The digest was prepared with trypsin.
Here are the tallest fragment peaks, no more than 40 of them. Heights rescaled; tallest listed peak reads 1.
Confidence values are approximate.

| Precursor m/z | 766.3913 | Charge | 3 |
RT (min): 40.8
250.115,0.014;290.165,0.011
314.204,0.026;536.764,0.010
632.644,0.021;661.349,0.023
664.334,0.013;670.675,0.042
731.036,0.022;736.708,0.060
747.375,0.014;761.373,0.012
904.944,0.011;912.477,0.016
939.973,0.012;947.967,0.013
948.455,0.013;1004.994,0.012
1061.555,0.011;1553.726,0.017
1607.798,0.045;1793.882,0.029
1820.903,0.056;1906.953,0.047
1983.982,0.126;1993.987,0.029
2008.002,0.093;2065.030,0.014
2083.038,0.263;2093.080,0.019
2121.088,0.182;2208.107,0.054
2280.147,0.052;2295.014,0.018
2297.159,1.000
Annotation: 290.165: y3 +ISA; 912.477: y8; 747.375: y13++; 1607.798: y14 +N; 1820.903: y16 +NV; 1983.982: y17 +Y; 2083.038: y18 +V; 314.204: b3 +TIV; 947.967: b16++; 2008.002: b17 +I; 2121.088: b18 +I; 2208.107: b19 +S; 2065.030: y18-H2O; 2093.080: a18; 2297.159: p
Candidates, best first:
- TIVYNVNHETLTKEDHIISA (prob. 99%)
PTMs: none; Elemental formula: C101H161N27O34; Calculated monoisotopic mass: 2296.1699 Da; Precursor mass error: -7.8 ppm; Matched intensity: 80%; Neutral mass: 2296.152 Da; Cleavage: one end was not made by the enzyme; Residues the ladder does not order: T1-I2, N5-V6, H8-T12, K13-H16